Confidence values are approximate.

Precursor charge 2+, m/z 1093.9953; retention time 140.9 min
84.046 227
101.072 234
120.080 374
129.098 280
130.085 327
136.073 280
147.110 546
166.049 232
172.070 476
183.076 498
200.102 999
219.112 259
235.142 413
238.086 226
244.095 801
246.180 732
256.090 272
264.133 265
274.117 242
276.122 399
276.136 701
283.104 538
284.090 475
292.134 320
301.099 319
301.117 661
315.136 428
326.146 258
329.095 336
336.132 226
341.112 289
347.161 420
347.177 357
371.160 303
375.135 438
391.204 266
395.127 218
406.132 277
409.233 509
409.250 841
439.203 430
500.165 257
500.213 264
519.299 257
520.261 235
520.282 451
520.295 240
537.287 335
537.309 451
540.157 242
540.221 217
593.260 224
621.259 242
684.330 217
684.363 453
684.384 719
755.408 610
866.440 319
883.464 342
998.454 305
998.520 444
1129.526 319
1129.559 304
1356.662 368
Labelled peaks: y1 +K at 147.110; y2 +V at 246.180; y3 +Y at 409.250; y4 +Q at 537.309; y5 +F at 684.363; y6 +A at 755.408; y7 +Q at 883.464; y8 +D at 998.520; y9 +M at 1129.526; y12 +GGL at 1356.662; b2 +AQ at 200.102; b4 +GN at 371.160; b5 +E at 500.213; y1-H2O at 129.098; y1-NH3 at 130.085; y4-NH3 at 520.282; y7-NH3 at 866.440; b2-NH3 at 183.076; b6-NH3 at 540.221; internal GNE-H2O at 283.104; internal GNE at 301.117; internal MDQ at 375.135; imm(E-H2O) at 84.046; imm(Q) at 101.072; imm(F) at 120.080; imm(Y) at 136.073
Sequences that fit:
  AQGNEGC(+57.02)NGGLMDQAFQYVK, near certain, 98%
Share of listed intensity explained: 47% | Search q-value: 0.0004 | Order not fixed by the main ion series: A1-Q2, G3-N4, G6-N8, G9-L11

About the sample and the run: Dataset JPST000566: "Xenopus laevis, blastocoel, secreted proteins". Organism of origin: Xenopus laevis. The enzyme used for digestion was trypsin.